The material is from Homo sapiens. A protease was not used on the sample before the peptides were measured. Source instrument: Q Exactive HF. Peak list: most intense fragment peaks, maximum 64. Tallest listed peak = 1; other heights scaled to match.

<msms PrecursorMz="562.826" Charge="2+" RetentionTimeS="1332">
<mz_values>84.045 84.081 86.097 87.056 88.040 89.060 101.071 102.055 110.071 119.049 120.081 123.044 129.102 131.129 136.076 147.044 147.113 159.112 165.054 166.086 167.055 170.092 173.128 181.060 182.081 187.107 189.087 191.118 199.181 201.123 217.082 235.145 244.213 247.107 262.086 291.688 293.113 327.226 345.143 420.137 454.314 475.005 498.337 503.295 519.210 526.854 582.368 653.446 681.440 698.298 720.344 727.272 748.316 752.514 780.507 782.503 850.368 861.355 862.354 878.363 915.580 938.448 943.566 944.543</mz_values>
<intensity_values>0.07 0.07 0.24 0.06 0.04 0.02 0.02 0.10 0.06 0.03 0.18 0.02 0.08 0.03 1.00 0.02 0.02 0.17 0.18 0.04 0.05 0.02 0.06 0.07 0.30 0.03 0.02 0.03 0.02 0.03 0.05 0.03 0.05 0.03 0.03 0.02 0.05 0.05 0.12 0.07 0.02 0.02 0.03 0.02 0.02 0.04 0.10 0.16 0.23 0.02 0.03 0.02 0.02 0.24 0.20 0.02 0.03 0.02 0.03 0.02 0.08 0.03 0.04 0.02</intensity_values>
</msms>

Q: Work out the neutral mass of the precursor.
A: Neutral mass = 2 × (m/z − 1.00728) = 1123.637 Da.

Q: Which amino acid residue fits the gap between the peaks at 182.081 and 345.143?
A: The gap equals 163.062 and corresponds to tyrosine (Y), which has a residue mass of 163.063.

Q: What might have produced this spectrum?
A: LIRAQVVYY
Posterior probability: 99%

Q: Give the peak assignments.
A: 84.045: immonium Q-NH3; 86.097: immonium L/I; 101.071: immonium Q; 136.076: immonium Y; 182.081: y1; 199.181: a2; 291.688: b5²⁺; 345.143: y2; 454.314: b4; 582.368: b5; 653.446: a6; 681.440: b6; 752.514: a7; 780.507: b7; 915.580: a8; 943.566: b8

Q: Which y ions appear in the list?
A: y1 and y2.